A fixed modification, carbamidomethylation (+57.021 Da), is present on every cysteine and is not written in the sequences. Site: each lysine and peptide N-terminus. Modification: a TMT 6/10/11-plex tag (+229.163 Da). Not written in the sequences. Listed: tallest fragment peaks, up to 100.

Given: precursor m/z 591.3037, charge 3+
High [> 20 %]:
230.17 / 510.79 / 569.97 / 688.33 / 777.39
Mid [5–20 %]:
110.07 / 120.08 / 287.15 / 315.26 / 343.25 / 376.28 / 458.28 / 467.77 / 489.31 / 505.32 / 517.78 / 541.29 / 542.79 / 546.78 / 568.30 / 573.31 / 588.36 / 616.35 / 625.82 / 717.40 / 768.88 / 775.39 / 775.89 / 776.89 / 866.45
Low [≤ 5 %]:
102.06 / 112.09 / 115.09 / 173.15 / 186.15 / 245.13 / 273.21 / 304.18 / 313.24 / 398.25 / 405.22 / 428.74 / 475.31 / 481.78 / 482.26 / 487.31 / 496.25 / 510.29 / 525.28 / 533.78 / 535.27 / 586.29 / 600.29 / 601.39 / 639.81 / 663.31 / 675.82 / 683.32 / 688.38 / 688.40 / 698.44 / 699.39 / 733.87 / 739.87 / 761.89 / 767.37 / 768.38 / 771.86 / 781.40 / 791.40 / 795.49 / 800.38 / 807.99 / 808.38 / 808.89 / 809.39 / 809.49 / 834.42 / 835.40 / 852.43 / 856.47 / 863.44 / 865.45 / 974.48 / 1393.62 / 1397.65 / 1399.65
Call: LDDDFREM[Oxidation]EK
Confidence: 99%
Competing matches: -
Modifications: oxidation on M8
Elemental formula: C70[13C]8H124N16[15N]2O26S
Monoisotopic mass: 1770.8864 Da
Intensity explained: 62%
Backbone bonds with an ion: 8 of 9
From protein: Endophilin-A2 (Sh3gl1, O35964)
Protein positions: 29-38
Protein's organism: Rattus norvegicus
Precursor neutral mass: 1770.889 Da
Order not shown by the fragments: E7-M8
Explained peaks: 102.06 = immonium E | 112.09 = immonium R-NH3 | 120.08 = immonium F | 230.17 = cleaved tag | 315.26 = a1 | 343.25 = b1 | 376.28 = y1 | 458.28 = b2 | 487.31 = y2-H2O | 496.25 = b6^2 | 505.32 = y2 | 510.79 = y6-CH4SO^2 | 533.78 = y6-H2O^2 | 542.79 = y6^2 | 568.30 = y7-CH4SO^2 | 569.97 = prec-CH4SO^3 | 573.31 = b3 | 588.36 = y3-CH4SO | 600.29 = y7^2 | 688.33 = b4 | 717.40 = y4-CH4SO | 781.40 = y4 | 835.40 = b5 | 974.48 = b6-NH3

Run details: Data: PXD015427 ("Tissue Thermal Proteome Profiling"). Derived from Rattus norvegicus. Proteins were digested with trypsin. Spectra were acquired by HCD fragmentation; the instrument was Q Exactive.